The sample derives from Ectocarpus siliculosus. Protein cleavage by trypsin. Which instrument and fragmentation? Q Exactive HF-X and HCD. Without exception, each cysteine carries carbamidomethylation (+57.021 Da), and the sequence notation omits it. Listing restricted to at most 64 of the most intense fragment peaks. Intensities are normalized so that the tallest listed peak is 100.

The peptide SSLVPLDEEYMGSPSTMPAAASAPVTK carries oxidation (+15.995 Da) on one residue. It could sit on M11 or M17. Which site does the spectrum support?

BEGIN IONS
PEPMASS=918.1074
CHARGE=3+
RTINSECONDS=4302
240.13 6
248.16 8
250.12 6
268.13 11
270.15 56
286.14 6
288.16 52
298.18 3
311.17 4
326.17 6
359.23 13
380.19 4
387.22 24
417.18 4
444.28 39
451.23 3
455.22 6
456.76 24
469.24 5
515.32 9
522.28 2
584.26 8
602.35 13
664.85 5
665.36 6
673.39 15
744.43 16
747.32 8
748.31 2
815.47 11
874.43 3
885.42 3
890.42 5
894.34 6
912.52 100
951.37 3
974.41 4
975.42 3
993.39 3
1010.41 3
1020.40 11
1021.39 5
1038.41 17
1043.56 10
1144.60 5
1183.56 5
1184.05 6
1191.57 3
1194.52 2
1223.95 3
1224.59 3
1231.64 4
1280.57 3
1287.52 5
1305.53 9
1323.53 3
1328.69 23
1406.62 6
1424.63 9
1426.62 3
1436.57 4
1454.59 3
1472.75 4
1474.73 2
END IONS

ion(s): y11+ at 1043.56, y14+ at 1328.69 and b13+ at 1424.63 | fits: M11 | does not fit: M17. site: M11 | peptide: SSLVPLDEEYM(+15.99)GSPSTMPAAASAPVTK.

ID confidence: highly likely, 90%
Other candidates: SSLVP(+15.99)LDEEYMGSPSTMPAAASAPVTK, less likely, 5%
Peaks accounted for for the leading candidate: PAA internal at 240.13, y2+ at 248.16, PST-H2O internal at 268.13, b3-H2O+ at 270.15, PST internal at 286.14, b3+ at 288.16, PVT internal at 298.18, PAAA internal at 311.17, PLD internal at 326.17, a4+ at 359.23, b4+ at 387.22, PSTM internal at 417.18, y4+ at 444.28, PLDE internal at 455.22, y10++ at 456.76, PAAASA internal at 469.24, y5+ at 515.32, y11++ at 522.28, PLDEE internal at 584.26, y6+ at 602.35, y14++ at 664.85, y7+ at 673.39, y8+ at 744.43, PLDEEY internal at 747.32, y9+ at 815.47, y10+ at 912.52, y11+ at 1043.56, y12+ at 1144.60, y13+ at 1231.64, b11+ at 1280.57, y14+ at 1328.69, b13-H2O+ at 1406.62, b13+ at 1424.63, y16+ at 1472.75